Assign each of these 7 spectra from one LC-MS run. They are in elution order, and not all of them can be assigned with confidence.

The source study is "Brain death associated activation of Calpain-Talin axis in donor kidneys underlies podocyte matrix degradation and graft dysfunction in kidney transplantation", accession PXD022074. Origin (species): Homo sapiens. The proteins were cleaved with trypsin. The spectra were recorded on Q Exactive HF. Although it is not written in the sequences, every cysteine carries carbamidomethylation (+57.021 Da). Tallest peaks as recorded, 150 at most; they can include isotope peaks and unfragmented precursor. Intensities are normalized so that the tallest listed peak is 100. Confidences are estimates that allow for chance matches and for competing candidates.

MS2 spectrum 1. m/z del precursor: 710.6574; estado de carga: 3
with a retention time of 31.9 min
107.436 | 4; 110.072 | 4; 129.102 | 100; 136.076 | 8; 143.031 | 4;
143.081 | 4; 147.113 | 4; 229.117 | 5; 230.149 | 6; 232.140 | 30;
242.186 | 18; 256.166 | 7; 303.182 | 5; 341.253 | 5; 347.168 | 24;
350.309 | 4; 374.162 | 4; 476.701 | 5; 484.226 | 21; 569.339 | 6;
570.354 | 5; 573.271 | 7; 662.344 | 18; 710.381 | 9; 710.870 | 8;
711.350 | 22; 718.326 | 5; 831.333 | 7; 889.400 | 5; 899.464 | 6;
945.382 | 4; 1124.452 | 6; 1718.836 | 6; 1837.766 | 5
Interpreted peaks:
232.140,y2
347.168,y3
484.226,y4
718.326,y6
476.701,y8(2+)
1124.452,y10
242.186,b2
341.253,b3
110.072,imm. H
136.076,imm. Y
Call: LKVEGYSGTAGDSM[+15.9949]AYHN[+0.9840]GR
How sure: 0.90
Formula: C89H136N26O33S
Precursor error: +0.9 ppm

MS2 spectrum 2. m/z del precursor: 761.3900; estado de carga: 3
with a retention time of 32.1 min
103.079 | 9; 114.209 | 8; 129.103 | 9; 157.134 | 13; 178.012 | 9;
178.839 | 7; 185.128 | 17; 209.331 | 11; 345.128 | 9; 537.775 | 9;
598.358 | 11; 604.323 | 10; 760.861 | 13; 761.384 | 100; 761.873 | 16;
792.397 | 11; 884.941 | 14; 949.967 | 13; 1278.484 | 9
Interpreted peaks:
598.358,y5
792.397,y13(2+)
884.941,y15(2+)
185.128,b2
129.103,y1-18
157.134,a2
Call: LAAQEGQFTEPRPEEPPKEK isolated at M+1
How sure: 0.60

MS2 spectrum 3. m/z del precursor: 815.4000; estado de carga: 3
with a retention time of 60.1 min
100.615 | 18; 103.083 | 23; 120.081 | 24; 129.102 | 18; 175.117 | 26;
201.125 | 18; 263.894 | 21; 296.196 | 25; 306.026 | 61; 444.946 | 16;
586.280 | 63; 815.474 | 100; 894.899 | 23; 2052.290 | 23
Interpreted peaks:
175.117,y1
586.280,y5
894.899,y16(2+)
201.125,b2
296.196,b3-18
120.081,imm. F
Call: LSLLEVGCGTGANFKFYPPGCR isolated at M+1
How sure: 0.60

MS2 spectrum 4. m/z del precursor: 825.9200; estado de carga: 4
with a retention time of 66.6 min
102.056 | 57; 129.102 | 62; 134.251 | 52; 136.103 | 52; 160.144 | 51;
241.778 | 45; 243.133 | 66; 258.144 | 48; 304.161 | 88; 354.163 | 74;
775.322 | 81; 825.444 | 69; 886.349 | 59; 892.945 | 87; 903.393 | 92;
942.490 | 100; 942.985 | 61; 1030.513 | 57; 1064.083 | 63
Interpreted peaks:
304.161,y2
775.322,y6
903.393,y7
1030.513,b9
892.945,b16(2+)
942.490,b17(2+)
886.349,y7-17
243.133,internal-EL
258.144,internal-EK
102.056,imm. E
942.985,b17(2+) iso1
Call: VSELEKQTDDLRGEIAVLEATVQNNQDER isolated at M+1
How sure: 0.60

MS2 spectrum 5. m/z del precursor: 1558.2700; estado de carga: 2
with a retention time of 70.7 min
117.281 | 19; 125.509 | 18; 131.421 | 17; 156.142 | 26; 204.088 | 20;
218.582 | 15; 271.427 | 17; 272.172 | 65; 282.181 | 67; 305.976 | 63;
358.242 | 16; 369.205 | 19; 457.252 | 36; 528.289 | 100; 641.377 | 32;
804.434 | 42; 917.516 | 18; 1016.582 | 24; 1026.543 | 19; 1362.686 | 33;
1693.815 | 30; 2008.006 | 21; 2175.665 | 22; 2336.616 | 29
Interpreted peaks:
272.172,y2
457.252,y4
528.289,y5
641.377,y6
804.434,y7
917.516,y8
1016.582,y9
1362.686,y13
2008.006,y20
282.181,internal-PLA
Call: NEPLASYLGYTVN[+0.9840]SATASSGDVLYIAGQPR
How sure: 0.45
Alternatives: NEPLASYLGYTVNSATASSGDVLYIAGQPR isolated at M+1, 0.35; N[+0.9840]EPLASYLGYTVNSATASSGDVLYIAGQPR, 0.05

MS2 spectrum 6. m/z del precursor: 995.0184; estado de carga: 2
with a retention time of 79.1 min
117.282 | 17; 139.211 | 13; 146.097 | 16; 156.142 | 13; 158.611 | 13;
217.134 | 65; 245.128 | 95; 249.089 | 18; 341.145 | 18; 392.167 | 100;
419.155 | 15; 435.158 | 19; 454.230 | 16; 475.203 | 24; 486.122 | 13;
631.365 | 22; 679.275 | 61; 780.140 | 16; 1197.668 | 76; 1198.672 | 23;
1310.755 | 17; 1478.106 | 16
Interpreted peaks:
631.365,y5
1197.668,y10
1310.755,y11
245.128,b2
392.167,b3
679.275,b6
475.203,b4-18
217.134,a2
249.089,internal-M[+15.9949]T
341.145,internal-PNE
435.158,internal-M[+15.9949]TAD
454.230,internal-LPNE
1198.672,y10 iso1
Call: [+26.0157]-AFM[+15.9949]TADLPNELIELLEK
How sure: 0.40

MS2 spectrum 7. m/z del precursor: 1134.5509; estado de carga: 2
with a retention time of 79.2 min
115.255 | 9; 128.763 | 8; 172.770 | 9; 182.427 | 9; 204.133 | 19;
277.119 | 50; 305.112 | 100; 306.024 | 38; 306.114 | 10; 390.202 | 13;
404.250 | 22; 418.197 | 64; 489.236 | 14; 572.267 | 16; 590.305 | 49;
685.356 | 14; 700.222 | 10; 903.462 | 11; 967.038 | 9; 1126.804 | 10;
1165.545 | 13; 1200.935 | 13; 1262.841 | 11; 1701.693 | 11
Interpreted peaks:
204.133,y2
404.250,y4
590.305,y6
305.112,b2
418.197,b3
489.236,b4
903.462,b8
572.267,b5-18
685.356,b6-18
277.119,a2
390.202,a3
306.114,b2 iso1
Call: [+42.0106]-DFIATLEAEAFDDVVGETVGK
How sure: 0.40